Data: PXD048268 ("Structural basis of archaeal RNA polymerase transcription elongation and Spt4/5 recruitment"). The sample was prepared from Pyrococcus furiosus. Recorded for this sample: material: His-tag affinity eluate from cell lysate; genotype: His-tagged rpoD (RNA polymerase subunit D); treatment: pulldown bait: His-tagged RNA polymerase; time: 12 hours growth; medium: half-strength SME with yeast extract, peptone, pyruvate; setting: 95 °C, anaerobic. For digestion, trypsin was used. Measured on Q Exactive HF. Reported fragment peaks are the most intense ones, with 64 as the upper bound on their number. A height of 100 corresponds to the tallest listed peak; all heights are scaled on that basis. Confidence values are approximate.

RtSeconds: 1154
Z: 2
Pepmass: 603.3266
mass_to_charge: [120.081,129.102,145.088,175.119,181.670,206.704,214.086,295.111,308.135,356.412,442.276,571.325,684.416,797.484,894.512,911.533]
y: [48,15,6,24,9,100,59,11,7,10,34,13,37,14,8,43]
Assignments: y(1) +R = 175.12, y(4) +PAV = 442.28, y(6) +NK = 684.42, y(7) +L = 797.48, y(8) +N = 911.53, b(2) +FM[Oxidation] = 295.11, y(8)-NH3 = 894.51, prec-CH4SO++ = 571.33, immonium F = 120.08
Best hit: FM[Oxidation]NLNKPAVR (prob. 99%)
Modified residues: oxidation on M2
Calculated monoisotopic mass: 1204.6387 Da
Precursor mass error: -0.0 ppm
Bond coverage: 5 of 9
Taxon: Pyrococcus furiosus